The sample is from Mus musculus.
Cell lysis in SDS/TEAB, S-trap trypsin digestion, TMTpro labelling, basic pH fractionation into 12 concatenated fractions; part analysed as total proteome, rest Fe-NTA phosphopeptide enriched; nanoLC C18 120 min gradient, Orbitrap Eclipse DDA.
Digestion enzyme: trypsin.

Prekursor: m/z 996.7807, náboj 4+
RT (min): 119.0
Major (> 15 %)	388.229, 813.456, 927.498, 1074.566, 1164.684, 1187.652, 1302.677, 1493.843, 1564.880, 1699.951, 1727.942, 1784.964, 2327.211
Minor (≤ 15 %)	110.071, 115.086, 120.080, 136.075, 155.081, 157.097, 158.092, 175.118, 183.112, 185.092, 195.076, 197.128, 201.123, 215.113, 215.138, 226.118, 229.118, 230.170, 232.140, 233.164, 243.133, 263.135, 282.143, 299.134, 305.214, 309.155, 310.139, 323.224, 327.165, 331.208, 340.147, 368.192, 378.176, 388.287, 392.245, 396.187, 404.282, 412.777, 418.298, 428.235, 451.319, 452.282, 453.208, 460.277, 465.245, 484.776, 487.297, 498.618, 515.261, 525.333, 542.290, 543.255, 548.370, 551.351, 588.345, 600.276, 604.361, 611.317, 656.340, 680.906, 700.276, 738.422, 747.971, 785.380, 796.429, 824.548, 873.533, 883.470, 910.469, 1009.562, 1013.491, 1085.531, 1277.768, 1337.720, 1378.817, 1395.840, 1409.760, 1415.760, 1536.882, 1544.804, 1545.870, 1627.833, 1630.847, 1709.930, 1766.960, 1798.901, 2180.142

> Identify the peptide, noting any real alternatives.
[TMTpro]-SK[TMTpro]PQDLTDAYGPPSNFLEIDIFNPQTVGVGR
Assignment confidence: confident
Competing matches: none close

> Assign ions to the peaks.
1784.964 [b11] | 1493.843 [b8] | 1564.880 [b9] | 813.456 [y8] | 1727.942 [b10] | 1074.566 [y10] | 1164.684 [b5] | 927.498 [y9] | 1302.677 [y12] | 2327.211 [b16] | 388.229 [y4] | 1187.652 [y11] | 1699.951 [a10] | 1277.768 [b6] | 396.187 [int. PPSN] | 120.080 [F immonium] | 1415.760 [y13] | 543.255 [int. PPSNF] | 588.345 [y6] | 1544.804 [y14] | 309.155 [int. PQT-H2O] | 412.777 [b2^2] | 226.118 [int. PQ] | 232.140 [y2] | 1378.817 [b7] | 1536.882 [a9] | 136.075 [Y immonium] | 175.118 [y1] | 305.214 [intact tag] | 327.165 [int. PQT] | 282.143 [int. PPS] | 824.548 [b2] | 487.297 [y5] | 1709.930 [b10-H2O] | 1766.960 [b11-H2O] | 155.081 [int. GP] | 2180.142 [b15] | 910.469 [y9-NH3] | 243.133 [int. LE] | 229.118 [int. DL] | 525.333 [b4^2] | 215.138 [int. LT] | 299.134 [int. PSN] | 738.422 [b8-H2O^2] | 197.128 [int. LT-H2O] | 392.245 [b1] | 796.429 [y8-NH3] | 201.123 [int. TV] | 158.092 [y1-NH3] | 656.340 [int. PPSNFL] | 331.208 [y3] | 185.092 [int. PS] | 215.113 [y2-NH3] | 183.112 [int. TV-H2O] | 680.906 [b7-H2O^2] | 157.097 [int. VG]